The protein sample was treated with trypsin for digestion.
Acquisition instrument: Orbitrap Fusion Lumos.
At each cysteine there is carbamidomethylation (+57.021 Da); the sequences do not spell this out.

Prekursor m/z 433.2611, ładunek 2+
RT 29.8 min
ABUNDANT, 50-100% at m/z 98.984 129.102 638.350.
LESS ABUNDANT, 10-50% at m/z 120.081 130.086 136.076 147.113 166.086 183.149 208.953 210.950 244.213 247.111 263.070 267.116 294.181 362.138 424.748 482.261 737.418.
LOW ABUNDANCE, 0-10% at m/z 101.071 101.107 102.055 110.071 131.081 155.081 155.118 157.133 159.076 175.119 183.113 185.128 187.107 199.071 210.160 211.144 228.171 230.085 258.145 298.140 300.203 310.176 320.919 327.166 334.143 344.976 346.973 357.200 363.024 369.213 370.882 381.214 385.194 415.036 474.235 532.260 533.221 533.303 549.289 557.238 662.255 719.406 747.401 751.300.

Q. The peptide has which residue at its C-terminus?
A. Residue: lysine (K).

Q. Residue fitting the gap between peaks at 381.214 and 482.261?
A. With a residue mass of 101.048, threonine (T) matches the gap of 101.047.

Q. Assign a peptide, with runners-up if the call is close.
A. KVGVTSFK (99%)

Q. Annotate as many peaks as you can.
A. y1-H2O (129.102), y6 (638.350), y7 (737.418), imm F (120.081), y1 (147.113), y1-NH3 (130.086), y4 (482.261), prec-NH3 2+ (424.748), y2 (294.181), y3 (381.214), y7 2+ (369.213), a1 (101.107), b2 (228.171), b7 (719.406), int. GVT (258.145), b2-NH3 (211.144), b2-H2O (210.160)

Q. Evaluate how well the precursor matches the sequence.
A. The error is +0.9 ppm, given a calculated m/z of 433.2607.

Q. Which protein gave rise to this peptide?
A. Calcium-regulated actin-bundling protein C-terminal domain-containing protein (EHI_004550, C4LYR5), residues 86 to 93 (other genes whose proteins hold it: 1).